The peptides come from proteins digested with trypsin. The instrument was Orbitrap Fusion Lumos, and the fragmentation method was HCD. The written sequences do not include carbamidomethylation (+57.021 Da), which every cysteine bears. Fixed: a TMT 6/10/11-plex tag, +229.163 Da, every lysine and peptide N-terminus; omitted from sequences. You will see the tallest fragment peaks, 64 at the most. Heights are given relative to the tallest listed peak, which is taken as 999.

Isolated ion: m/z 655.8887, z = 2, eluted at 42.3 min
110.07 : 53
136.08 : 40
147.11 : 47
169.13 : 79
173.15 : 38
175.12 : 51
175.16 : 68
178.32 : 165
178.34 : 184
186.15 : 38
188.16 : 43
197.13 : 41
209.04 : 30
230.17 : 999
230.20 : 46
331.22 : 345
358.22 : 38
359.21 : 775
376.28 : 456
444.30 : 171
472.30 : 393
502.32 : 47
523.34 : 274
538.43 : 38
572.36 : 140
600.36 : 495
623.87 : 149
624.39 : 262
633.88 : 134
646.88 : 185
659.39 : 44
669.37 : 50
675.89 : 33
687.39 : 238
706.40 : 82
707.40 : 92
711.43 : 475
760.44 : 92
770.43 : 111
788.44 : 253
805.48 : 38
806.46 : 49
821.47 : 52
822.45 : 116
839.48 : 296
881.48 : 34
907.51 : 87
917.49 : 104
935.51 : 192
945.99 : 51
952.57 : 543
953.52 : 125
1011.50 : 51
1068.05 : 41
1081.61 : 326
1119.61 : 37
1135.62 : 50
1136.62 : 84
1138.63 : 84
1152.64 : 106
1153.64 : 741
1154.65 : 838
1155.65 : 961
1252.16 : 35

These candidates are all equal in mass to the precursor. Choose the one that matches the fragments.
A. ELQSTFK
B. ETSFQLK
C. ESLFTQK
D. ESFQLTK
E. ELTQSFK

Answer: A

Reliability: 99%
Explained peaks:
376.28 y1
523.34 y2
624.39 y3
711.43 y4
839.48 y5
952.57 y6
359.21 b1
472.30 b2
600.36 b3
687.39 b4
788.44 b5
935.51 b6
821.47 y5-H2O
822.45 y5-NH3
770.43 b5-H2O
917.49 b6-H2O
331.22 a1
444.30 a2
572.36 a3
659.39 a4
760.44 a5
907.51 a6
646.88 prec-H2O^2
230.17 intact tag